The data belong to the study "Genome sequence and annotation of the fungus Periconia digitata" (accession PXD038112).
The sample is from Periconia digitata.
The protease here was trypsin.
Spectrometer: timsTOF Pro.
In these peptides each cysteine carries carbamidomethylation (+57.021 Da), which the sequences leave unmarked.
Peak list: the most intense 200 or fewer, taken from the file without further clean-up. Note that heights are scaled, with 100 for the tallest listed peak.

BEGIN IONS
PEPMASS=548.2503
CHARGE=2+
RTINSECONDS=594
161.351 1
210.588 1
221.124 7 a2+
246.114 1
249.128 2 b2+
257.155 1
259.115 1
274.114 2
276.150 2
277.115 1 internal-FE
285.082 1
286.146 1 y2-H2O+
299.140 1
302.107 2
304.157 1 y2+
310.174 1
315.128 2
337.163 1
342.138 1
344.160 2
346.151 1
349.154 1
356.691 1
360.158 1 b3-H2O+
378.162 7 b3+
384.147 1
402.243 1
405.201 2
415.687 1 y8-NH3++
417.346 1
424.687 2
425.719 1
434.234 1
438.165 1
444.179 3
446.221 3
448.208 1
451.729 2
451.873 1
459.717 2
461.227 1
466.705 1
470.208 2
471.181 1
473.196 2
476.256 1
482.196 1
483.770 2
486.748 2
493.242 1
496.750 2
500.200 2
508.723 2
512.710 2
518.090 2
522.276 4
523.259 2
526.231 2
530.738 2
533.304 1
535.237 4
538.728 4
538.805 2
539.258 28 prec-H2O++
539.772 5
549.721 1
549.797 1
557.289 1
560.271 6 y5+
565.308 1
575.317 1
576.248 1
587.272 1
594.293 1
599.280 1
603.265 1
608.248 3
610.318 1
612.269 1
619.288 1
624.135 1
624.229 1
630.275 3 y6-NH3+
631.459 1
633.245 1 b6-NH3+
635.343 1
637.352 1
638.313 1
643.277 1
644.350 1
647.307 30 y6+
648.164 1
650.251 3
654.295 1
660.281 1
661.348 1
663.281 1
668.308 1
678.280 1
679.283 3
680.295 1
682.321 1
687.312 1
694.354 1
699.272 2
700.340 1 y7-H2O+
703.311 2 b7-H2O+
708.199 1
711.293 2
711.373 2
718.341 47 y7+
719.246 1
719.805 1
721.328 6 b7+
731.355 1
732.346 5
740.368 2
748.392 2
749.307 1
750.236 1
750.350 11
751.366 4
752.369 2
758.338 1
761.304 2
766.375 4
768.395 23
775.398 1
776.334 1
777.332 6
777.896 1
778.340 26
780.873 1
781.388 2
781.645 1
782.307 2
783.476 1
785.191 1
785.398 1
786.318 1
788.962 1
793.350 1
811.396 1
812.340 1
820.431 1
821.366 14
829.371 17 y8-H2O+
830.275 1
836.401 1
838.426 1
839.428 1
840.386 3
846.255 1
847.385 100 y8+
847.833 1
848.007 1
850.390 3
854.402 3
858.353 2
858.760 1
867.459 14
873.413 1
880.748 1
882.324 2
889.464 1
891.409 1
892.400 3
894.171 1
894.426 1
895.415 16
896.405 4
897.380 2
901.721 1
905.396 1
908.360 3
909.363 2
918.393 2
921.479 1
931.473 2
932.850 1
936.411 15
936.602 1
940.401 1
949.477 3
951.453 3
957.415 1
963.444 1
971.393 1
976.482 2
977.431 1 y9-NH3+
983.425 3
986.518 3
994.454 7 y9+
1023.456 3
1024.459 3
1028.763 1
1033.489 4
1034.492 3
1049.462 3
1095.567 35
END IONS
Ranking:
1) TFEASNAAER | almost certain, 99%
Calculated mass: 1094.4993 Da; Precursor mass error: -12.0 ppm; Share of listed intensity explained: 39%; Bond coverage: 7 of 9; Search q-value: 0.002; Protein: PH domain-containing protein (PDIGIT_LOCUS1095, A0A9W4U303); Organism: Periconia digitata; Neutral mass: 1094.486 Da; Peptide ends: one end was not made by the enzyme; Stretches of unproven order: N6-A7, E9-R10